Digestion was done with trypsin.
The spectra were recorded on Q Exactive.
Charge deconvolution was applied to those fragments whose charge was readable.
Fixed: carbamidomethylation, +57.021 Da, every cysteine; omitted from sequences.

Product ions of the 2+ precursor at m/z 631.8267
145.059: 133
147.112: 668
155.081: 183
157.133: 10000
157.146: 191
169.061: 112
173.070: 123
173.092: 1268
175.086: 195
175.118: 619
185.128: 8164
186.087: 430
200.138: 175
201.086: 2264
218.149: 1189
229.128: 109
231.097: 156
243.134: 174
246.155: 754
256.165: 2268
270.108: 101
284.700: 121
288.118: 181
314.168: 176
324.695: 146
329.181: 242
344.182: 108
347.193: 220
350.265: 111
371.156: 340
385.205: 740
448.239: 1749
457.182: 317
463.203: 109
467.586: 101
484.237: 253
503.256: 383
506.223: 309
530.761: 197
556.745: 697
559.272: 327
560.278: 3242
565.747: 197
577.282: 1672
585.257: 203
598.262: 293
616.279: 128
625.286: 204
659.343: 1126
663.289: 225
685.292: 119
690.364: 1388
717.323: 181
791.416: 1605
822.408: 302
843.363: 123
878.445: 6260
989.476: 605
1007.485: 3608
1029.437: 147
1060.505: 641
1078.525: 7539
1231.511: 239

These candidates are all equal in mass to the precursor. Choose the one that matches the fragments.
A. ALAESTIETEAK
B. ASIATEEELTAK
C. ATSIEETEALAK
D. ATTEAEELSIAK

Candidate A.

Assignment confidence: 0.99
Explained peaks:
147.112	y1+
218.149	y2+
347.193	y3+
448.239	y4+
577.282	y5+
690.364	y6+
791.416	y7+
878.445	y8+
1007.485	y9+
1078.525	y10+
185.128	b2+
256.165	b3+
385.205	b4+
200.138	y2-H2O+
329.181	y3-H2O+
559.272	y5-H2O+
989.476	y9-H2O+
1060.505	y10-H2O+
530.761	y10-H2O++
157.133	a2+
173.092	internal AE-CO
201.086	internal AE
231.097	internal ET
243.134	internal IE
270.108	internal AES-H2O
288.118	internal AES
314.168	internal LAE
344.182	internal TIE